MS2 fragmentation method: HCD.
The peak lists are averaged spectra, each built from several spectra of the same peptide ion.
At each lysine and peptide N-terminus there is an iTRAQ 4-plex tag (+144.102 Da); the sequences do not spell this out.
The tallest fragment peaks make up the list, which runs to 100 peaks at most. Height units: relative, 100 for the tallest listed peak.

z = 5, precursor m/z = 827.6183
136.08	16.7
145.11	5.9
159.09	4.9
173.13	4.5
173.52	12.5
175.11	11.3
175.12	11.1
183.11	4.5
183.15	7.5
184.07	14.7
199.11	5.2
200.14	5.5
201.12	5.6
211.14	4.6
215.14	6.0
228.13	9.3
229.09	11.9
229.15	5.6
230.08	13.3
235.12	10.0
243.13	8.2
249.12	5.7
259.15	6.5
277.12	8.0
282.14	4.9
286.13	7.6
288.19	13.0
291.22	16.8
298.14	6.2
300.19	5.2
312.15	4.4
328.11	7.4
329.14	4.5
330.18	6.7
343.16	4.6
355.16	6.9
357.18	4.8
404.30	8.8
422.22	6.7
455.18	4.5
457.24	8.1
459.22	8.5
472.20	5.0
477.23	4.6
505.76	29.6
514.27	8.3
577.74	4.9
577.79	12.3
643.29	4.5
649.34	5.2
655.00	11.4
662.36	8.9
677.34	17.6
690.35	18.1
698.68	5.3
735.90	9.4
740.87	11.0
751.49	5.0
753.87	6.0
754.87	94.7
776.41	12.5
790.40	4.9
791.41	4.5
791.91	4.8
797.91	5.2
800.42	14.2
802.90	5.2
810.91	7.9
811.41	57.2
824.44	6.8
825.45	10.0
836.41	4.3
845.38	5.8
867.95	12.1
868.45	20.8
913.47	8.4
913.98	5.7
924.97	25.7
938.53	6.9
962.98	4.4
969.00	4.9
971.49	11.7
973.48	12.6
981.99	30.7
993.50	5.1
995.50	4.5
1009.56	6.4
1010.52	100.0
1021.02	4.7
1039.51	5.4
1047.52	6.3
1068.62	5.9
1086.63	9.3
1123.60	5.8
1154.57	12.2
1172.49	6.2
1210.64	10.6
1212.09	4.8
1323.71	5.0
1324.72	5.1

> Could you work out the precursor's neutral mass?
4133.055 Da, where the mass equals 5 times (m/z − 1.00728).

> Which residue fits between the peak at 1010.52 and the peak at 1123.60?
The residue mass of leucine or isoleucine (L/I) is 113.08, which matches the gap of 113.08.

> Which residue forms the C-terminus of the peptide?
It is arginine (R).

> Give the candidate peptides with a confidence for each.
NYINSFRDPQEIINNMVDNIEFLSIPHVYTTHR - 0.99

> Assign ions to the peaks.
{"136.08": "immonium Y", "145.11": "whole tag", "173.13": "int. LS-CO", "175.12": "y1", "183.11": "int. LS-H2O", "183.15": "int. IP-CO", "200.14": "int. IN-CO", "201.12": "int. LS", "211.14": "int. IP", "215.14": "int. EI-CO", "228.13": "int. IN", "229.09": "int. NN", "230.08": "int. DN", "235.12": "int. PH", "243.13": "int. EI", "249.12": "int. EF-CO", "259.15": "b1", "277.12": "int. EF", "329.14": "int. VDN", "343.16": "int. DNI", "355.16": "int. PQE", "357.18": "int. NIE", "422.22": "b2", "457.24": "y7²⁺", "472.20": "int. DNIE", "477.23": "int. EFLS", "505.76": "y8²⁺", "514.27": "y4", "577.79": "b8²⁺", "649.34": "b4", "662.36": "y11²⁺", "677.34": "y5", "690.35": "b10²⁺", "735.90": "y12²⁺", "754.87": "b11²⁺", "776.41": "y6", "791.41": "y13-H2O²⁺", "791.91": "y13-H2O²⁺ M+1", "800.42": "y13²⁺", "802.90": "b12-NH3²⁺", "811.41": "b12²⁺", "867.95": "b13²⁺", "868.45": "b13²⁺ M+1", "913.47": "y7", "913.98": "y15²⁺", "924.97": "b14²⁺", "962.98": "y16-NH3²⁺", "971.49": "y16²⁺", "973.48": "b15-NH3²⁺", "981.99": "b15²⁺", "993.50": "y8-NH3", "1010.52": "y8", "1021.02": "y17²⁺", "1047.52": "b16²⁺", "1123.60": "y9", "1154.57": "b8", "1210.64": "y10", "1323.71": "y11", "1324.72": "y11 M+1"}

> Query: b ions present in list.
b1, b2, b4, b8, b10, b11, b12, b13, b14, b15 and b16.